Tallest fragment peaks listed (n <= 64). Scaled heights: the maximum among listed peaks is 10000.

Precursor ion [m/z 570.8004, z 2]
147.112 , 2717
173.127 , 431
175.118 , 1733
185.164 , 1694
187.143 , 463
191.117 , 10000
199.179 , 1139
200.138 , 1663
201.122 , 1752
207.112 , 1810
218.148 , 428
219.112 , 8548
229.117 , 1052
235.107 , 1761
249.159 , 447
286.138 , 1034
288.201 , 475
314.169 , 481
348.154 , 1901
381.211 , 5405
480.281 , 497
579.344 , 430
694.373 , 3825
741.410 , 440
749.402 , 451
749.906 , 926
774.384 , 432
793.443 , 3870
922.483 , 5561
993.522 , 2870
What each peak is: y1 +K 147.112, y2 +A 218.148, y3 +Y 381.211, y4 +V 480.281, y5 +V 579.344, y6 +D 694.373, y7 +V 793.443, y8 +E 922.483, y9 +A 993.522, b2 +FA 219.112, b3 +E 348.154, y2-18 200.138, y2-17 201.122, a2 191.117, int. YA-28 207.112, int. EV 229.117, int. YA 235.107, int. VDV 314.169
Candidate: FAEVDVVYAK (99%)
Modifications: none
Formula: C54H81N11O16
Monoisotopic mass: 1139.5863 Da
Mass error: -0.0 ppm
Intensity explained: 85%
Bonds covered: 9 of 9
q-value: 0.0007
Residues the ladder does not order: none

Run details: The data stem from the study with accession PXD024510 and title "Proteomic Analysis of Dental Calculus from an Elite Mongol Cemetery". Sample details: organism: Homo sapiens; material: dental calculus (archaeological); extract: SP3 protein extraction, trypsin digest. The protease used was trypsin. MS instrument: Q Exactive.